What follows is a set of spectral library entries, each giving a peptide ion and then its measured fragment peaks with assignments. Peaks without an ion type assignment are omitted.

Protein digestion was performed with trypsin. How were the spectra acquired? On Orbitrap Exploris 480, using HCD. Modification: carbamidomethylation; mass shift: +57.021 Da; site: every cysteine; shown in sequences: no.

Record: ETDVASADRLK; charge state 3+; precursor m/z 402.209
102.055,51 a(1);
129.102,75 y(1)-18;
130.086,25 y(1)-17;
147.113,53 y(1);
213.086,28 b(2)-18;
260.196,40 y(2);
328.113,20 b(3)-18;
345.198,53 y(6)^2;
380.719,92 y(7)^2;
430.257,23 y(8)^2;
487.767,31 y(9)^2;
531.324,39 y(4);
602.365,70 y(5);
689.395,100 y(6);
760.430,88 y(7)
Conf.: 99%

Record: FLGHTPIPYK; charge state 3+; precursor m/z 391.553
110.071,10 immonium H;
120.081,100 immonium F;
129.102,13 y(1)-18;
130.086,7 y(1)-17;
136.076,8 immonium Y;
147.113,15 y(1);
233.164,24 a(2);
261.159,6 b(2);
296.134,6 internal GHT;
310.176,6 y(2);
407.228,30 y(3);
428.242,3 y(7)^2;
447.743,7 y(8)-18^2;
617.367,7 y(5);
718.410,7 y(6)
Conf.: 99%

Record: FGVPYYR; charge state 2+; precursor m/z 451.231
120.081,31 immonium F;
136.075,3 immonium Y;
175.119,15 y(1);
177.102,6 a(2);
205.097,36 b(2);
233.128,3 internal PY-28;
261.123,3 internal PY;
299.652,12 y(4)^2;
304.164,5 b(3);
321.155,3 y(2)-17;
338.182,4 y(2);
501.243,9 y(3);
581.271,5 y(4)-17;
598.297,100 y(4);
697.365,5 y(5);
754.386,15 y(6)
Conf.: 99%